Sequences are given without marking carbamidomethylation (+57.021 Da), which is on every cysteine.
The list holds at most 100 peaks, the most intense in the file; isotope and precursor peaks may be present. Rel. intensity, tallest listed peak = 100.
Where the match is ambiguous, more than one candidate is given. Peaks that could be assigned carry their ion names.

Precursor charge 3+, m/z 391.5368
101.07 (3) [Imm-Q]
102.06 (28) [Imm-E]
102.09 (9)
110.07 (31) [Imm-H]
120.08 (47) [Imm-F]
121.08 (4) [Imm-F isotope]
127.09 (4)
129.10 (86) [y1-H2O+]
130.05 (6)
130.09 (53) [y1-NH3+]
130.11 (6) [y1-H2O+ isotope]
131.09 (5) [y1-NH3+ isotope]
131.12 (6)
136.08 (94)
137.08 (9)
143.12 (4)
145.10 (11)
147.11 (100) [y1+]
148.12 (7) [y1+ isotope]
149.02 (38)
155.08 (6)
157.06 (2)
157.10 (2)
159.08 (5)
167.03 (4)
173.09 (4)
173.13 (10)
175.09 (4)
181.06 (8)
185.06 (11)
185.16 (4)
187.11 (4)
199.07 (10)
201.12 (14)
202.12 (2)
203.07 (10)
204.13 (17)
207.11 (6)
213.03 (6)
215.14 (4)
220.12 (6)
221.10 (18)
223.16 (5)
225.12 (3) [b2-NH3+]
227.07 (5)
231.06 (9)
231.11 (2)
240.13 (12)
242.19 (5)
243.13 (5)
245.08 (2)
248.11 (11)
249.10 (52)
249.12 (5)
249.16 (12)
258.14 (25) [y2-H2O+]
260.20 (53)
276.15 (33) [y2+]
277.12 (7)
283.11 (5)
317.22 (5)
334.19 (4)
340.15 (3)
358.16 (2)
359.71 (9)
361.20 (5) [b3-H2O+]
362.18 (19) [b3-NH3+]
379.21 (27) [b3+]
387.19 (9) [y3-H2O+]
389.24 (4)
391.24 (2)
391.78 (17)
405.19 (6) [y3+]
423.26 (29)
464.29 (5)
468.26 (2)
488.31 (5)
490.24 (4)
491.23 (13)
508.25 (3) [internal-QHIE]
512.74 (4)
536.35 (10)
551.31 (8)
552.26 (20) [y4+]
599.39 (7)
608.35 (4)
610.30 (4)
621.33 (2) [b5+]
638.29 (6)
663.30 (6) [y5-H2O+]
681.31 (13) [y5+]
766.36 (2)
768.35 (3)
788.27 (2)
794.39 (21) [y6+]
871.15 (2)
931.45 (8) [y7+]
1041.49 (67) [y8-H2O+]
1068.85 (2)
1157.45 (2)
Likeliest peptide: LQHIEFEEK [99%]
Error: +1.0 ppm; Explained intensity: 48%; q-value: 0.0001; From protein: Titin isoform X1 (ttn.1, A0AC58GHJ4); Residues: 26565-26573; Taxon: Danio rerio; Precursor neutral mass: 1171.589 Da; Order not shown by the fragments: L1-Q2

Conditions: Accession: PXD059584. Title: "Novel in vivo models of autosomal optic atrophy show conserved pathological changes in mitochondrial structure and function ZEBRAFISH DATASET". Sample: Danio rerio. Experimental condition: material: larval heads. Digest: trypsin. The instrument used was Q Exactive. Processing: isotope clusters collapsed and converted to charge 1; other peaks left as measured.